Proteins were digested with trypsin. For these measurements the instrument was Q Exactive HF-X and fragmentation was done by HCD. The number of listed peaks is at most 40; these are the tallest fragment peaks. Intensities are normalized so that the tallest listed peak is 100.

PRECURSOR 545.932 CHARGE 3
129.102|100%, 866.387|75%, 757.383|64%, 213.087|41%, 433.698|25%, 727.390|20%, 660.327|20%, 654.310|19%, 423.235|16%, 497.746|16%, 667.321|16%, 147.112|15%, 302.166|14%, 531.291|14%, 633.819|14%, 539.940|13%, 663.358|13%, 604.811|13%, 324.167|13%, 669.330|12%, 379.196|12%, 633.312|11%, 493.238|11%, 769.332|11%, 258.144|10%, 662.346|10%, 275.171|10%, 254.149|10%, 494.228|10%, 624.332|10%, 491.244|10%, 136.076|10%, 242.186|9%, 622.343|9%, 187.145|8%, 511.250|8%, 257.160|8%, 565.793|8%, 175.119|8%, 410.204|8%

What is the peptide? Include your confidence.
1. SVHVPM(ox)PDPEVQER | secure

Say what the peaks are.
- 175.119: y1
- 324.167: b3
- 379.196: y6^2
- 423.235: b4
- 531.291: y4
- 660.327: y5
- 667.321: b6
- 757.383: y6
Another precursor seems to contribute: QGLETLKPDYSEQK [z=3] - y1 147.112, y2 275.171, y4 491.244, y5 654.310, y6 769.332, y7 866.387